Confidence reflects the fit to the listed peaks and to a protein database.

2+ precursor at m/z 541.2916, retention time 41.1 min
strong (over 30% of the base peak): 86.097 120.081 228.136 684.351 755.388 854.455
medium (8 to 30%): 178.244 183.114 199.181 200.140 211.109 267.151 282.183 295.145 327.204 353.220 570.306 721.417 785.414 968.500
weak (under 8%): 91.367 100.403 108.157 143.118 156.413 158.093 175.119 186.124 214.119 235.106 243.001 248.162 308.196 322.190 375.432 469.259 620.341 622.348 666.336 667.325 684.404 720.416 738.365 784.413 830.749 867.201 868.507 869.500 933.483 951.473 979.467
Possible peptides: {"LNVANTFFR": "99%"}
Modifications: none | Chemical formula: C50H76N14O13 | Monoisotopic mass: 1080.5716 Da | Share of listed intensity explained: 76% | Bonds covered: 8 of 8 | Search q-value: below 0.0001 | Measured neutral mass: 1080.569 Da | Order not fixed by the main ion series: none
Explained peaks: 175.119 y1, 322.190 y2, 469.259 y3, 570.306 y4, 684.351 y5, 755.388 y6, 854.455 y7, 968.500 y8, 228.136 b2, 327.204 b3, 158.093 y1-NH3, 666.336 y5-H2O, 667.325 y5-NH3, 738.365 y6-NH3, 951.473 y8-NH3, 211.109 b2-NH3, 200.140 a2, 186.124 internal NV-CO, 214.119 internal NV, 267.151 internal FF-CO, 295.145 internal FF, 86.097 immonium L/I, 120.081 immonium F

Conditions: Species of origin: Prevotella intermedia ATCC 25611 = DSM 20706. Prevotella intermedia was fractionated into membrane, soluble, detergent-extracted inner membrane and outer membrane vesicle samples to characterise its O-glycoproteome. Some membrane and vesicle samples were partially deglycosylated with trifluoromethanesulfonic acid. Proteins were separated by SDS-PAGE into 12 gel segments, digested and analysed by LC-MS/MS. Conditions of this sample: strain: ATCC 25611. The peptides come from proteins digested with trypsin. The mass spectrometer used for acquisition was Orbitrap Fusion Lumos.